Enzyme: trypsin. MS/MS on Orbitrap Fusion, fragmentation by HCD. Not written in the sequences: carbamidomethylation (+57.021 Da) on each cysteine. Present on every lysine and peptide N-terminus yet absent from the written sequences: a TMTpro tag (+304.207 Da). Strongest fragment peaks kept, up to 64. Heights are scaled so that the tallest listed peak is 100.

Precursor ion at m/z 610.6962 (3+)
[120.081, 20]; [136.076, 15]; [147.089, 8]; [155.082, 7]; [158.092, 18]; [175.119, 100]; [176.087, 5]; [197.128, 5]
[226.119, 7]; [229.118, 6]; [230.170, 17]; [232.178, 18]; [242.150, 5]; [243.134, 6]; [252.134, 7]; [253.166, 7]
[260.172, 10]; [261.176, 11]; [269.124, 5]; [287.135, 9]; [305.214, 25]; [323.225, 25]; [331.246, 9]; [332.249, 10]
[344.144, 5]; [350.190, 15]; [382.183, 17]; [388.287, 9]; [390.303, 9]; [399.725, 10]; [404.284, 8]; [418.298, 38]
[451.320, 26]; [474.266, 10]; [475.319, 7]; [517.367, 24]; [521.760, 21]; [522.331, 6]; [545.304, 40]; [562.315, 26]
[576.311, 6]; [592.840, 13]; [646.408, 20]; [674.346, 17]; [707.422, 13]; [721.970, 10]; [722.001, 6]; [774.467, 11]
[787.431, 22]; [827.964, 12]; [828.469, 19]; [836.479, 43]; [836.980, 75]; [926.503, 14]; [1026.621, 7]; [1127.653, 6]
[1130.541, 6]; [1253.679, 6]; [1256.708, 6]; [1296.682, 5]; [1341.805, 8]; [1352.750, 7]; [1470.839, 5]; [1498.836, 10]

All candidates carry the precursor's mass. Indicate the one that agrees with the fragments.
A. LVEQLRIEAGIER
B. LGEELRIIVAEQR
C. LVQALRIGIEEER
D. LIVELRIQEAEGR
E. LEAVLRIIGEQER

A

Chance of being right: 0.99
Annotated peaks:
158.092	y1-17
175.119	y1
242.150	int AGI
287.135	y2-17
305.214	intact tag
390.303	a1
418.298	b1
474.266	y4
517.367	b2
522.331	b6^2
545.304	y5
592.840	y10^2
646.408	b3
674.346	y6
707.422	b10^2
774.467	b4
787.431	y7
926.503	y8-17
1026.621	b6-17
1296.682	y11-17